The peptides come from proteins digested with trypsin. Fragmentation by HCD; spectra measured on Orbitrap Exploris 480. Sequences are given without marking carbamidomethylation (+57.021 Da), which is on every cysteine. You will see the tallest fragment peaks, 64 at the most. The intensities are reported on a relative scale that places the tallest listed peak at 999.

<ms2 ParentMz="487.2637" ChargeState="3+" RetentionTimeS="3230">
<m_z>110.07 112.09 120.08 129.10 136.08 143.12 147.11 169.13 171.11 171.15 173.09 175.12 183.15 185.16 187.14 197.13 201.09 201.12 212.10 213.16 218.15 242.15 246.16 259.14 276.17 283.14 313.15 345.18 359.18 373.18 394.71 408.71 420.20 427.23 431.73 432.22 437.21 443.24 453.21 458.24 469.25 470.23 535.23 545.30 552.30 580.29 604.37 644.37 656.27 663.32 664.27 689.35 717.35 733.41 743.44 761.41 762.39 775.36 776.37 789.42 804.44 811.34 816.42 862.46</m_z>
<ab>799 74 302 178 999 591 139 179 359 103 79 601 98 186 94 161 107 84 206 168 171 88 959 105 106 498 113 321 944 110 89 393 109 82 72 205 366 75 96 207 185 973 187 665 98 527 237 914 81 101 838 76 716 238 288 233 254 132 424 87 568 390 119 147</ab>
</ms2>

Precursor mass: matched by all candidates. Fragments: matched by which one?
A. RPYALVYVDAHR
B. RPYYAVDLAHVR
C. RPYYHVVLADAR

C, namely RPYYHVVLADAR. Matches among the b and y ions: 1 for A, 2 for B and 12 for C.

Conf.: very high, 99%
Peaks accounted for:
136.08: Y immonium
246.16: y2
359.18: b5^2+
644.37: y6
110.07: H immonium
717.35: b5
545.30: y5
175.12: y1
580.29: b4
408.71: b6^2+
743.44: y7
458.24: b7^2+
432.22: y4
185.16: internal VL-CO
213.16: internal VL
816.42: b6
689.35: a5
112.09: R-NH3 immonium